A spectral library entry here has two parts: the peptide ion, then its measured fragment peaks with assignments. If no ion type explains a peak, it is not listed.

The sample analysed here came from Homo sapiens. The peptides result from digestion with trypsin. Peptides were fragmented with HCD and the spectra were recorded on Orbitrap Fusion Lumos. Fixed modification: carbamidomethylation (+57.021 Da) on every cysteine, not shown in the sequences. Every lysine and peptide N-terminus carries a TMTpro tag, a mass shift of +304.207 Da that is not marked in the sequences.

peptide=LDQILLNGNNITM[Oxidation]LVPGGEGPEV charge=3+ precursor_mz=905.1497
```
155.081  235 <int(PG)>
199.107  87 <int(PE-CO)>
212.102  129 <int(PGG)>
227.102  257 <int(PE)>
229.117  87 <y2-H2O>
244.092  74 <int(DQ)>
249.089  200 <int(TM[Oxidation])>
284.123  224 <int(EGP)>
326.170  81 <y3-H2O>
341.144  298 <int(PGGE)>
344.180  308 <y3>
362.173  140 <int(ITM[Oxidation])>
398.165  156 <int(PGGEG)>
401.202  149 <y4>
418.298  139 <b1>
533.324  279 <b2>
661.382  629 <b3>
723.328  159 <y8-H2O>
741.339  860 <y8>
746.471  145 <a4>
774.465  918 <b4>
887.550  999 <b5>
1000.633  669 <b6>
1114.675  286 <b7>
1285.741  91 <b9>
1399.782  115 <b10>
```
Confidence: 0.99

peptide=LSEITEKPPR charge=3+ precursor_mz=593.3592
```
175.118  485 <y1>
305.214  730 <tag ion>
352.197  731 <y3-NH3>
369.223  999 <y3>
401.266  580 <y4 2+>
418.298  614 <b1>
572.853  361 <y7 2+>
634.372  797 <b3>
680.890  410 <y9 2+>
705.427  834 <b7 2+>
747.456  318 <b4>
801.525  351 <y4>
930.568  226 <y5>
977.544  378 <b6>
1031.613  573 <y6>
1144.698  241 <y7>
1360.773  806 <y9>
```
Confidence: 0.99

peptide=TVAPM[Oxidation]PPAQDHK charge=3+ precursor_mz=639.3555
```
245.094  152 <int(PM[Oxidation])>
266.149  65 <int(PPA)>
294.692  86 <y2 2+>
305.213  141 <tag ion>
406.261  193 <b1>
451.319  321 <y1>
477.335  89 <a2>
500.279  109 <y6 2+>
505.329  333 <b2>
509.234  128 <int(PPAQD)>
548.805  537 <y7 2+>
576.366  999 <b3>
588.378  331 <y2>
618.021  241 <parent-CH4SO 3+>
673.420  61 <b4>
703.404  139 <y3>
756.455  310 <b5-CH4SO>
820.453  228 <b5>
902.498  98 <y5>
999.550  220 <y6>
1096.602  287 <y7>
```
Confidence: 0.99

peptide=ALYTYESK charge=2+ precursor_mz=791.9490
```
305.213  412 <tag ion>
348.255  295 <a1>
376.250  999 <b1>
451.318  346 <y1>
461.340  79 <a2>
489.334  607 <b2>
538.350  411 <y2>
624.401  127 <a3>
652.396  468 <b3>
667.392  221 <y3>
735.433  131 <b4-H2O>
753.443  358 <b4>
830.454  279 <y4>
888.513  84 <a5>
898.493  124 <b5-H2O>
916.506  89 <b5>
931.501  281 <y5>
1045.545  294 <b6>
1094.562  266 <y6>
1207.642  126 <y7>
```
Confidence: 0.99

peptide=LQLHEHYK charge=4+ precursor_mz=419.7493
```
136.075  898 <imm Y>
239.113  137 <int(HE-CO)>
249.098  198 <int(HE-H2O)>
251.150  135 <y3 3+>
267.108  353 <int(HE)>
301.129  58 <int(HY)>
305.214  796 <tag ion>
362.181  101 <int(LHE-H2O)>
376.224  152 <y3 2+>
380.192  118 <int(LHE)>
390.303  262 <a1>
398.753  176 <b4 2+>
430.171  57 <int(EHY)>
431.740  67 <y4-H2O 2+>
451.319  999 <y1>
463.274  225 <b5 2+>
509.274  145 <y5 2+>
518.361  64 <a2>
531.804  116 <b6 2+>
546.356  575 <b2>
565.816  71 <y6 2+>
614.382  522 <y2>
621.333  75 <y7-NH3 2+>
631.445  65 <a3>
659.440  403 <b3>
751.440  280 <y3>
796.498  138 <b4>
880.483  73 <y4>
925.541  181 <b5>
```
Confidence: 0.99